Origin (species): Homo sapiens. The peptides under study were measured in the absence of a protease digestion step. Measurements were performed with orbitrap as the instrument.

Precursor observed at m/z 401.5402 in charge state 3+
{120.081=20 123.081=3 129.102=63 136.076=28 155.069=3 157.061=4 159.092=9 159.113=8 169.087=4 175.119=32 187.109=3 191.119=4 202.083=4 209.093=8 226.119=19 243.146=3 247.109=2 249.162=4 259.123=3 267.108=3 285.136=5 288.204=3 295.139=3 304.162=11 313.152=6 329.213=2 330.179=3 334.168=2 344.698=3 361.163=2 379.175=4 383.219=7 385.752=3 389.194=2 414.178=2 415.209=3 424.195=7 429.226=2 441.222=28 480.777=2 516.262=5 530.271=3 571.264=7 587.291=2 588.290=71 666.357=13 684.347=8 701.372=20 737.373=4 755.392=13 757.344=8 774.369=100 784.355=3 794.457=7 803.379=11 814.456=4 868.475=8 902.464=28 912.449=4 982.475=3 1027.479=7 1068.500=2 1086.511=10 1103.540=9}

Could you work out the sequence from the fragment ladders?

Precursor (3+) at m/z 401.5402: neutral mass 1201.599 Da.

Here is the y series, read from the C-terminus and starting from water plus a proton (19.018):
y1 175.119: +156.101 = R
y2 304.162: +129.043 = E
y3 441.222: +137.060 = H
y4 588.290: +147.068 = F
y5 774.369: +186.079 = W
y6 902.464: +128.095 = K
y8 1103.540: +201.076 = maybe N + S; order not shown
From the last y ion up to MH+: 99.07 = V

Sequence with mass gaps: V[gap 201.076]KWFHER.

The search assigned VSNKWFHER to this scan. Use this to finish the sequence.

SN accounts for the 201.076 gap (calc. 201.075).
The peptide's calculated mass is 1201.599 Da.

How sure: secure, 99%
Peak annotations:
120.08: Imm-F
159.09: Imm-W
159.11: a2+
175.12: y1+
187.11: b2+
202.08: int(SN)
243.15: int(NK)
267.11: int(HE)
285.14: int(FH)
304.16: y2+
330.18: int(SNK)
379.18: y5-NH3++
414.18: int(FHE)
424.20: y3-NH3+
429.23: int(NKW)
441.22: y3+
571.26: y4-NH3+
588.29: y4+
757.34: y5-NH3+
774.37: y5+
902.46: y6+
1086.51: y8-NH3+
1103.54: y8+